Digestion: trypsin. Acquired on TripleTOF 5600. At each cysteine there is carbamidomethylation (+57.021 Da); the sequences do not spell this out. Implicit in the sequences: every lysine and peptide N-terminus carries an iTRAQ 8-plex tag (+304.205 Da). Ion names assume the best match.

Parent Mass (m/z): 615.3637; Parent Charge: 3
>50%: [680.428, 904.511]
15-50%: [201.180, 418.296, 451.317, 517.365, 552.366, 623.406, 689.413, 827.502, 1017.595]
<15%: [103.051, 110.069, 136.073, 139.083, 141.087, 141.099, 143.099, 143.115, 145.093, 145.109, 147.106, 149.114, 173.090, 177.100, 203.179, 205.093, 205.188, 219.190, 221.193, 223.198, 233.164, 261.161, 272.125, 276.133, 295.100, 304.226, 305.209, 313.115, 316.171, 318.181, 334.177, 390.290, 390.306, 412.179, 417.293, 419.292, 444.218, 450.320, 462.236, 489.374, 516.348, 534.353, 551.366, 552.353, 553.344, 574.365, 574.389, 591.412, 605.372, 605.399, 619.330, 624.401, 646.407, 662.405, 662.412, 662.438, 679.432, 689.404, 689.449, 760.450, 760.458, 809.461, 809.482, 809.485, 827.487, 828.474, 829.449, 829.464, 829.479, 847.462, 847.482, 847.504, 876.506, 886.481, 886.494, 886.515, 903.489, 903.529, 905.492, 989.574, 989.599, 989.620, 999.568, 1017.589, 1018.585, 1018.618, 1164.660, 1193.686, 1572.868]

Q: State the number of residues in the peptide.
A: Its length is 13 residues.

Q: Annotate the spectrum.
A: 233.16 internal LF-CO, 261.16 internal LF, 272.13 internal VGD, 276.13 internal FGA, 318.18 internal GLF, 390.31 a1, 418.30 b1, 451.32 y1, 489.37 a2, 517.37 b2, 534.35 y2-H2O, 552.37 y2, 574.39 b3, 605.40 y3-H2O, 623.41 y3, 662.41 y4-H2O, 680.43 y4, 689.41 b4, 760.45 b5, 809.48 y5-H2O, 827.49 y5, 829.48 b6-H2O, 847.48 b6, 876.51 a7, 886.49 b7-H2O, 904.51 b7, 989.60 a8, 999.57 b8-H2O, 1017.59 b8, 1164.66 b9

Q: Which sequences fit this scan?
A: LVGDASGLFGATK
Reliability: 99%
Other candidates: none

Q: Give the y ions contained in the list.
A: y1, y2, y3, y4 and y5.